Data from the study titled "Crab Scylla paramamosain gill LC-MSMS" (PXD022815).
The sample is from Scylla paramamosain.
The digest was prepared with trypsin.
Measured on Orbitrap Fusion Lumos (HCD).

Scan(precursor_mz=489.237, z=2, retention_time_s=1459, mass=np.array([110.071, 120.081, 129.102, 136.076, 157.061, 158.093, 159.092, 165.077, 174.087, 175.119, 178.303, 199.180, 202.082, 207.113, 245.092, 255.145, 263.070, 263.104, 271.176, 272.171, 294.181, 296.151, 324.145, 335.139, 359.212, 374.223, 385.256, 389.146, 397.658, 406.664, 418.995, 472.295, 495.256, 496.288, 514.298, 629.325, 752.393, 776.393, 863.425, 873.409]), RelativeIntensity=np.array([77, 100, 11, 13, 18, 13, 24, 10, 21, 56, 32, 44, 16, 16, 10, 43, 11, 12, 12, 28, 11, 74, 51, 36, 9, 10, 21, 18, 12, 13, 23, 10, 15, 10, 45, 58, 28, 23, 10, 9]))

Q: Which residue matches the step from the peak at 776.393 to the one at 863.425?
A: The step is 87.032; serine (S) has residue mass 87.032 and matches it.

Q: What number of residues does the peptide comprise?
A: 8 amino acid residues.

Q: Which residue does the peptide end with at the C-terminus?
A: Arginine, i.e. R.

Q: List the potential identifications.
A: NSFDELPR
Conf.: 0.99

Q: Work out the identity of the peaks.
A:
120.081: imm(F)
158.093: y1-NH3
174.087: a2
175.119: y1
202.082: b2
255.145: y2-NH3
263.104: internal FD
272.171: y2
385.256: y3
496.288: y4-H2O
514.298: y4
629.325: y5
776.393: y6
863.425: y7

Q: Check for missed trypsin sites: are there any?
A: None.

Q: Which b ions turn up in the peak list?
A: b2.